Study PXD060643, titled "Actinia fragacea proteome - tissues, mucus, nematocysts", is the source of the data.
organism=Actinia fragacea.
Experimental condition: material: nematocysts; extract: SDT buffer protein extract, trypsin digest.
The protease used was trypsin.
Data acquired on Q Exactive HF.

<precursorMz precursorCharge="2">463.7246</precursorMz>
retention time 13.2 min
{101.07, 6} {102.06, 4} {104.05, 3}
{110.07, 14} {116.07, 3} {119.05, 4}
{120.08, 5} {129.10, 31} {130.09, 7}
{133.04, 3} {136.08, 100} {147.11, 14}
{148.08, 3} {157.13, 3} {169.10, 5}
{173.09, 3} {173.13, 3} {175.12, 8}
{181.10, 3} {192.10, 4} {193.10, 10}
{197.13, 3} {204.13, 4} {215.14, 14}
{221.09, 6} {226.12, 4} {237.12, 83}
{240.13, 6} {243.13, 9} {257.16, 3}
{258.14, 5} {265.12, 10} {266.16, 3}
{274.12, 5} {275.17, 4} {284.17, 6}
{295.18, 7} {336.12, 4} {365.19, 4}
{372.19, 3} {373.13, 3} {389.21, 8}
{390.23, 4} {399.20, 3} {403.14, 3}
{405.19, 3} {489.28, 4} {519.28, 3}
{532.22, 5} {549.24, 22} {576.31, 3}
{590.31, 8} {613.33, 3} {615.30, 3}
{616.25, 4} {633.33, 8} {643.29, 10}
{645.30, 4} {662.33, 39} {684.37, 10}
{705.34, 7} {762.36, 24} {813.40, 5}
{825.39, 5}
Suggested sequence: TYLC[Carbamidomethyl]NQK
How sure: 99%
Could also be: none
Modifications: carbamidomethylation on C4
Calculated mass: 925.4328 Da
Precursor mass error: +2.0 ppm
Matched intensity: 59%
Cleavages seen: 6 of 6
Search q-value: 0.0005
Protein: Metalloendopeptidase (LOC116308604, A0A6P8JEU5)
Residues: 593-599
Observed mass: 925.435 Da
Residues the ladder does not order: none
Interpreted peaks: immonium Q (101.07), y1-H2O (129.10), y1-NH3 (130.09), immonium C(cam) (133.04), immonium Y (136.08), y1 (147.11), a2 (237.12), y2-H2O (257.16), y2-NH3 (258.14), b2 (265.12), int. LC[Carbamidomethyl] (274.12), y2 (275.17), y3-NH3 (372.19), y3 (389.21), int. C[Carbamidomethyl]NQ (403.14), y4-NH3 (532.22), y4 (549.24), y5-NH3 (645.30), y5 (662.33), y6 (825.39)